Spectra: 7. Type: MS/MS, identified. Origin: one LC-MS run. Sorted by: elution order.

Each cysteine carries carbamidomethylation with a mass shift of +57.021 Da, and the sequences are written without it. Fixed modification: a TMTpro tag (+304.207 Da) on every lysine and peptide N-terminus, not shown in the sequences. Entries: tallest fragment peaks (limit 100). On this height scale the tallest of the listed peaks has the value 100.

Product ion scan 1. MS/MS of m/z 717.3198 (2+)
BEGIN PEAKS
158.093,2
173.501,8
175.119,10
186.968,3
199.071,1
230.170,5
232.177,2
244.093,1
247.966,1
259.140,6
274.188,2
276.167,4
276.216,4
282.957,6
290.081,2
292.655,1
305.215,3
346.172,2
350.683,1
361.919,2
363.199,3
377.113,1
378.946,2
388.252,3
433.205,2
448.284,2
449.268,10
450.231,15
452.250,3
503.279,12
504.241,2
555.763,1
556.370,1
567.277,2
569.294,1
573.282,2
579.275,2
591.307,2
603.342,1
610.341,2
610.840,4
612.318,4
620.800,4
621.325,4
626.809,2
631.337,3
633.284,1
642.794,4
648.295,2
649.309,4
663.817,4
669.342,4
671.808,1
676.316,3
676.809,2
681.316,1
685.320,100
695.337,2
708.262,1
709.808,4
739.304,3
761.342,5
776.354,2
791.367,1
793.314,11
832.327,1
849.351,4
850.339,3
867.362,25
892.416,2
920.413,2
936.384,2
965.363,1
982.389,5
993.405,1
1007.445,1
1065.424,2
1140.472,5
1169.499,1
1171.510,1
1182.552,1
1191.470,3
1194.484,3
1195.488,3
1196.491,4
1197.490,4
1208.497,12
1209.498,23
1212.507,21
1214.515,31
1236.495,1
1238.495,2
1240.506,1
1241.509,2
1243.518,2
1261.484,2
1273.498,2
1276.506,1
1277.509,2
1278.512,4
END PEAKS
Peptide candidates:
#1 M(+15.99)DQCESSTR (99%)
Precursor mass error: +0.2 ppm
Explained intensity: 45%
Precursor neutral mass: 1432.625 Da
Peak labels: 685.320 (precursor-CH4SO++), 867.362 (y7), 450.231 (y4), 503.279 (b2-CH4SO), 175.119 (y1), 259.140 (y2-NH3), 982.389 (y8), 1140.472 (b7-H2O), 849.351 (y7-H2O), 276.167 (y2), 452.250 (b1), 305.215 (tag ion), 631.337 (b3-CH4SO), 363.199 (y3), 739.304 (y6), 850.339 (y7-NH3), 433.205 (y4-NH3), 158.093 (y1-NH3), 920.413 (b5-CH4SO), 579.275 (y5), 567.277 (b2), 1241.509 (b8-H2O), 346.172 (y3-NH3), 695.337 (b3), 1007.445 (b6-CH4SO), 965.363 (y8-NH3), 377.113 (internal-CES), 791.367 (b4-CH4SO)

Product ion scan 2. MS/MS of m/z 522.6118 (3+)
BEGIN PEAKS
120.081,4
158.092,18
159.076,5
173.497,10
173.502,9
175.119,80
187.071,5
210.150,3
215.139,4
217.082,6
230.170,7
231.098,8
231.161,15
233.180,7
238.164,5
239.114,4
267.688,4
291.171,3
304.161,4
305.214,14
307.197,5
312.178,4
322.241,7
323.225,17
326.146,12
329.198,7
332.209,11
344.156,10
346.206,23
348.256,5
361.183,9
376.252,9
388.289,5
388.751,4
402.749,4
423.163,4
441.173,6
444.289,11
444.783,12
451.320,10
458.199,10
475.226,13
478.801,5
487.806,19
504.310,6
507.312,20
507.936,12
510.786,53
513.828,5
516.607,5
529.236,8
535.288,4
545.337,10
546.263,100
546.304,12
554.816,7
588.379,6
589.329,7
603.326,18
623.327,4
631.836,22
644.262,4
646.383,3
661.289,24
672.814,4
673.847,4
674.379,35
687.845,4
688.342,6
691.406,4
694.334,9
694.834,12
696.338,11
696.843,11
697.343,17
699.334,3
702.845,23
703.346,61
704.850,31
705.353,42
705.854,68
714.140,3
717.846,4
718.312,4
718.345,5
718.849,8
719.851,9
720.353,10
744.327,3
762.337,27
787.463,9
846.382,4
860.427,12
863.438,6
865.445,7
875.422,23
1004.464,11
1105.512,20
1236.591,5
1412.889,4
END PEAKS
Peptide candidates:
#1 RTELTDANGER (99%)
Precursor mass error: +0.4 ppm
Explained intensity: 49%
Precursor neutral mass: 1564.814 Da
Peak labels: 546.263 (y5), 175.119 (y1), 510.786 (b6++), 674.379 (b3-NH3), 762.337 (y7), 661.289 (y6), 346.206 (b3++), 875.422 (y8), 631.836 (b9++), 1105.512 (y10), 158.092 (y1-NH3), 603.326 (b8++), 231.161 (b1++), 305.214 (tag ion), 475.226 (y4), 546.304 (b7++), 1004.464 (y9), 545.337 (b2-NH3), 344.156 (y3-NH3), 458.199 (y4-NH3), 361.183 (y3), 787.463 (b4-NH3), 529.236 (y5-NH3), 231.098 (internal-TE), 688.342 (b10-NH3++ isotope), 217.082 (internal-TD), 187.071 (internal-DA), 516.607 (precursor-H2O+++), 159.076 (internal-DA-CO), 691.406 (b3), 304.161 (y2), 687.845 (b10-NH3++), 623.327 (b9-NH3++), 644.262 (y6-NH3), 402.749 (b4++), 215.139 (internal-LT), 744.327 (y7-H2O)

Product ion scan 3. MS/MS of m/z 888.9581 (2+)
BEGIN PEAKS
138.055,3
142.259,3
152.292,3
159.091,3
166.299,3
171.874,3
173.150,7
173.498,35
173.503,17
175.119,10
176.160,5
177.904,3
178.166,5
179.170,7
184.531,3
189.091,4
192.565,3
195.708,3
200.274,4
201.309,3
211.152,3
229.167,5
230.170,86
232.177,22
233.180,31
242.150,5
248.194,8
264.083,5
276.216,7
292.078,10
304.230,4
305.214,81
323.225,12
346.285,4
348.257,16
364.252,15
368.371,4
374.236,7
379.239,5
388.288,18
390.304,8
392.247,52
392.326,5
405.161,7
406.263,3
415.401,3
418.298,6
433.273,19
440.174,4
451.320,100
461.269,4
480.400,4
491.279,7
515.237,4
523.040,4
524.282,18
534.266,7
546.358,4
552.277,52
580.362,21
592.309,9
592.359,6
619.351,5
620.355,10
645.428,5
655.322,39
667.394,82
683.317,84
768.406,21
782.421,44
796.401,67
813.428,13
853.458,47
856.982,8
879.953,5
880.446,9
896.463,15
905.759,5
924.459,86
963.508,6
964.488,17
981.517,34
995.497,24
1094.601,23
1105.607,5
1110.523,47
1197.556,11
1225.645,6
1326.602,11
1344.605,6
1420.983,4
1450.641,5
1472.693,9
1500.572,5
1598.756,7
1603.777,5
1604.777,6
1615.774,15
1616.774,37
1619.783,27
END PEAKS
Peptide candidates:
#1 SCMLQADSEK (99%)
Precursor mass error: -1.5 ppm
Explained intensity: 63%
Precursor neutral mass: 1775.902 Da
Peak labels: 451.320 (y1), 924.459 (b5), 683.317 (b3), 667.394 (y3), 305.214 (tag ion), 796.401 (b4), 552.277 (b2), 392.247 (b1), 1110.523 (b7), 853.458 (y5), 782.421 (y4), 655.322 (a3), 981.517 (y6), 995.497 (b6), 1094.601 (y7), 768.406 (a4), 580.362 (y2), 524.282 (a2), 964.488 (y6-NH3), 364.252 (a1), 896.463 (a5), 1197.556 (b8), 1326.602 (b9), 292.078 (internal-CM), 880.446 (precursor-NH3++), 405.161 (internal-CML), 534.266 (b2-H2O), 1225.645 (y8), 963.508 (y6-H2O), 879.953 (precursor-H2O++), 242.150 (internal-LQ), 264.083 (internal-CM-CO)

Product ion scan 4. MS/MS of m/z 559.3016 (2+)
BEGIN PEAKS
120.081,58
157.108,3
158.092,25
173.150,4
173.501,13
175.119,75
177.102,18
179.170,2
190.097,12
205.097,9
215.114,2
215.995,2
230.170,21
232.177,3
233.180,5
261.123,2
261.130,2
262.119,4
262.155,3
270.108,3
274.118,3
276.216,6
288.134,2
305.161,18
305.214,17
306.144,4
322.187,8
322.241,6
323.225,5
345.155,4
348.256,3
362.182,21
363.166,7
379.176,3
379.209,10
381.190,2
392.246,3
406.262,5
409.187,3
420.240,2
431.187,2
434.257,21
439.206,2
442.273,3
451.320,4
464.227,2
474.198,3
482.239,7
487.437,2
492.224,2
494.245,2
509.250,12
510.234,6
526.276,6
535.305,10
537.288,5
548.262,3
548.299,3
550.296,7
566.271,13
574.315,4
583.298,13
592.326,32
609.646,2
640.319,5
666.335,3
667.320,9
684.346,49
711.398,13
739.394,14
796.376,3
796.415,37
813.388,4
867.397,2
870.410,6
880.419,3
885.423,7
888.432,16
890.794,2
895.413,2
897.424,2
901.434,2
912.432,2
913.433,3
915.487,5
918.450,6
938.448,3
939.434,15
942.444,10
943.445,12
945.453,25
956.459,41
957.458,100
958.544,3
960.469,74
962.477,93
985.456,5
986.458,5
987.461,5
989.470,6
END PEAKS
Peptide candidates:
#1 ETGFGFR (99%)
Precursor mass error: -0.2 ppm
Explained intensity: 43%
Precursor neutral mass: 1116.589 Da
Peak labels: 175.119 (y1), 120.081 (imm(F)), 684.346 (y6), 796.415 (b5), 592.326 (b3), 158.092 (y1-NH3), 362.182 (y3-NH3), 434.257 (b1), 305.161 (y2-NH3), 305.214 (tag ion), 739.394 (b4), 711.398 (a4), 583.298 (y5), 566.271 (y5-NH3), 509.250 (y4-NH3), 535.305 (b2), 379.209 (y3), 667.320 (y6-NH3), 322.187 (y2), 550.296 (precursor-H2O++), 363.166 (internal-TGFG), 526.276 (y4), 406.262 (a1), 262.119 (internal-GFG), 574.315 (b3-H2O), 306.144 (internal-TGF), 157.108 (y1-H2O), 666.335 (y6-H2O), 409.187 (internal-GFGF), 288.134 (internal-TGF-H2O)

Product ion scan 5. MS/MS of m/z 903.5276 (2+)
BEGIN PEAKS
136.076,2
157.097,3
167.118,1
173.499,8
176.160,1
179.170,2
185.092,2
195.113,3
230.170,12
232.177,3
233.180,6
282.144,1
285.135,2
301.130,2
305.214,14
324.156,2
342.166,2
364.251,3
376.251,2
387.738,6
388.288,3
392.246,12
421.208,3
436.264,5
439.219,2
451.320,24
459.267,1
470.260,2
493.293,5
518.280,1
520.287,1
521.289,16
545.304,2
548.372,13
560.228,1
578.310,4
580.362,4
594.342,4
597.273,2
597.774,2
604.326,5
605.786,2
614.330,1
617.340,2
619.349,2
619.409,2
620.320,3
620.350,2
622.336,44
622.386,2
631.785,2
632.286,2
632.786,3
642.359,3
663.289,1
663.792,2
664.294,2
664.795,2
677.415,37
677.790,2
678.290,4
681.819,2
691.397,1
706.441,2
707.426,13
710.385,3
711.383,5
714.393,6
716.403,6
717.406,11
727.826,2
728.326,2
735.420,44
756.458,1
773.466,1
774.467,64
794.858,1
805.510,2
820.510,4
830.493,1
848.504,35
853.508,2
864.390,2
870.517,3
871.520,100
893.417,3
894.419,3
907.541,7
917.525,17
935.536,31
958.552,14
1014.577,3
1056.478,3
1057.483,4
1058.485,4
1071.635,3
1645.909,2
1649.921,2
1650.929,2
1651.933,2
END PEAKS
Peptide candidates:
#1 SETILSPPPEK (99%)
Precursor mass error: -1.4 ppm
Explained intensity: 74%
Precursor neutral mass: 1805.041 Da
Peak labels: 871.520 (y5), 774.467 (y4), 622.336 (b3), 735.420 (b4), 677.415 (y3), 848.504 (b5), 935.536 (b6), 451.320 (y1), 917.525 (b6-H2O), 521.289 (b2), 305.214 (tag ion), 958.552 (y6), 707.426 (a4), 392.246 (b1), 717.406 (b4-H2O), 907.541 (a6), 604.326 (b3-H2O), 436.264 (y5++), 493.293 (a2), 594.342 (a3), 580.362 (y2), 820.510 (a5), 421.208 (internal-PPPE), 195.113 (internal-PP), 1071.635 (y7), 364.251 (a1), 1014.577 (b7-H2O), 157.097 (internal-SP-CO), 324.156 (internal-PPE), 853.508 (y5-H2O), 185.092 (internal-SP), 282.144 (internal-SPP), 830.493 (b5-H2O), 167.118 (internal-PP-CO), 756.458 (y4-H2O)
Likely co-fragmented peptide: AEDSGEYHCVYHFVSAPK (3+), giving 548.372 (y2), 619.409 (y3), 620.320 (b3), 706.441 (y4), 805.510 (y5), 893.417 (b6), 1056.478 (b7)

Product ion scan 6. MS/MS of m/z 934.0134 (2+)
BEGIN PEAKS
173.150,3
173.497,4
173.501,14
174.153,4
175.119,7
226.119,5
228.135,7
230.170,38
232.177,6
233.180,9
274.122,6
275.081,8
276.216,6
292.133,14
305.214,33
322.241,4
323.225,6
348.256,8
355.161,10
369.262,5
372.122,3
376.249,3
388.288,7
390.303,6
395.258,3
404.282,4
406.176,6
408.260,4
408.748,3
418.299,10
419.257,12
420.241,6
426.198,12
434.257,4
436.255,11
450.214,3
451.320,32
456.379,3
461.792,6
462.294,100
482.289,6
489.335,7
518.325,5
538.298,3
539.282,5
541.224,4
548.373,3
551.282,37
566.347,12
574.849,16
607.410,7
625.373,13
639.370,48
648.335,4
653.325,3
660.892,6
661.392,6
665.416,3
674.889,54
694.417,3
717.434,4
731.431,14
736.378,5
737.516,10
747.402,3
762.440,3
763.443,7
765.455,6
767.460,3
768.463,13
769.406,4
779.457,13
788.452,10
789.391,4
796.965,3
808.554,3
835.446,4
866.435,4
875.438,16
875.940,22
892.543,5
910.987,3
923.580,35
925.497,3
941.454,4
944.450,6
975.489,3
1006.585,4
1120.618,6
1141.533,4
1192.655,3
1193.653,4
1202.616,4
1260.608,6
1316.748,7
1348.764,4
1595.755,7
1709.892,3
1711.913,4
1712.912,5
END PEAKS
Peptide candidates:
#1 MDPVNNINVDK (99%)
Precursor mass error: -2.3 ppm
Explained intensity: 19%
Precursor neutral mass: 1866.012 Da
Peak labels: 551.282 (b2), 305.214 (tag ion), 451.320 (y1), 779.457 (y4), 566.347 (y2), 436.255 (b1), 1316.748 (y9), 1120.618 (y7), 892.543 (y5), 408.260 (a1), 1202.616 (b8), 648.335 (b3), 1006.585 (y6), 747.402 (b4), 665.416 (y3), 975.489 (b6), 925.497 (precursor-NH3++)

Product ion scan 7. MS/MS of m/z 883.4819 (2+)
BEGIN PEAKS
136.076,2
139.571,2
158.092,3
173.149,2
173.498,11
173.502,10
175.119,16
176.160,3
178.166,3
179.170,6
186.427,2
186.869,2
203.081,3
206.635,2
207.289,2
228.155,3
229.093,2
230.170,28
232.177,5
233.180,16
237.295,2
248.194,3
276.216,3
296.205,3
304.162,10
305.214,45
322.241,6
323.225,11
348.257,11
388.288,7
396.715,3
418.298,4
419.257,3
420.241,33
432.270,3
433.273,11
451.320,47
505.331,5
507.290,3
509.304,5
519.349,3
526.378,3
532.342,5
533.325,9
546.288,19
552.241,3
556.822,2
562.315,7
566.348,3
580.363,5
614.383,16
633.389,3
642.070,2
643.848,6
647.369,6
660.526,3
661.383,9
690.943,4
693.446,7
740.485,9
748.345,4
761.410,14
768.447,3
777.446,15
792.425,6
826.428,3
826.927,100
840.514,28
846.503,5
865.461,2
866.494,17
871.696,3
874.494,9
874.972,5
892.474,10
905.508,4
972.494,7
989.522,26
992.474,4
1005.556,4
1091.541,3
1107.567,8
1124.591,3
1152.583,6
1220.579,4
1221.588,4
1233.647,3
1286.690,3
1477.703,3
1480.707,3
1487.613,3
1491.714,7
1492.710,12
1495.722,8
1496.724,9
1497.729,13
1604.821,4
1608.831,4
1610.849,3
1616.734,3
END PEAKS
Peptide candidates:
#1 DINNIDYYK (99%)
Precursor mass error: -2.9 ppm
Explained intensity: 32%
Precursor neutral mass: 1764.949 Da
Peak labels: 451.320 (y1), 305.214 (tag ion), 420.241 (b1), 989.522 (b6), 614.383 (y2), 777.446 (y3), 761.410 (b4), 892.474 (y4), 874.494 (b5), 533.325 (b2), 972.494 (b6-NH3), 1152.583 (b7), 647.369 (b3), 874.972 (precursor-NH3++), 846.503 (a5), 505.331 (a2), 1005.556 (y5), 1124.591 (a7), 1233.647 (y7), 136.076 (imm(Y))

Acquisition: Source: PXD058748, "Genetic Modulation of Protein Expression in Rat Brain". Organism(s): Rattus norvegicus. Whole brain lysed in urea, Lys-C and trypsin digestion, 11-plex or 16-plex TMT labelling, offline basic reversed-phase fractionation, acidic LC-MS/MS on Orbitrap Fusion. Recorded for this sample: material: whole brain. The digestion used trypsin. Mass spectrometer Orbitrap Fusion, fragmentation HCD.